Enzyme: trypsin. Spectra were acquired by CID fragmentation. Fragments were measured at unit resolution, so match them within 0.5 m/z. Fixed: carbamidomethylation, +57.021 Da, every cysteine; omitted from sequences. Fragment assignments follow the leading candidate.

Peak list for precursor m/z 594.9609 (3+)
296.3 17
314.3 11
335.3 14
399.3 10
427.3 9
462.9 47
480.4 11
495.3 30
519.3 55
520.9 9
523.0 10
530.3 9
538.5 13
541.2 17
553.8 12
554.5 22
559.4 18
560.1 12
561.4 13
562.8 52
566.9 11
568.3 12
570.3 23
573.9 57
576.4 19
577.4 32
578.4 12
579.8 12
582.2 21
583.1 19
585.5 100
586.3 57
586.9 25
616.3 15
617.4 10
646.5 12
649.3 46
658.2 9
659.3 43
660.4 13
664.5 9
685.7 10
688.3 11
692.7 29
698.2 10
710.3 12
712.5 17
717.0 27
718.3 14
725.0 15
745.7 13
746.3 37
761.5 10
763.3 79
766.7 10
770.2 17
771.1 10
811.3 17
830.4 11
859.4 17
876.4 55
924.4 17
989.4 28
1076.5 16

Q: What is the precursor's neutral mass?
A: The m/z less the proton mass (1.00728), all multiplied by 3, is 1781.861 Da.

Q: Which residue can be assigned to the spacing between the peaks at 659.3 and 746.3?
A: Spacing 87.0 -> serine (S), residue mass 87.0.

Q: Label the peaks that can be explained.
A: 659.3 [y6], 746.3 [y7], 859.4 [y8], 766.7 [y14 2+], 698.2 [b6], 811.3 [b7], 924.4 [b8], 462.9 [b8 2+], 519.3 [b9 2+], 562.8 [b10 2+], 660.4 [y6 isotope]

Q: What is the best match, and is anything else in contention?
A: HNSDPFLLISGQDDPK, 0.99

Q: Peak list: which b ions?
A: b6, b7, b8, b9 and b10.

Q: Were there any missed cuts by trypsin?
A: No missed cleavages.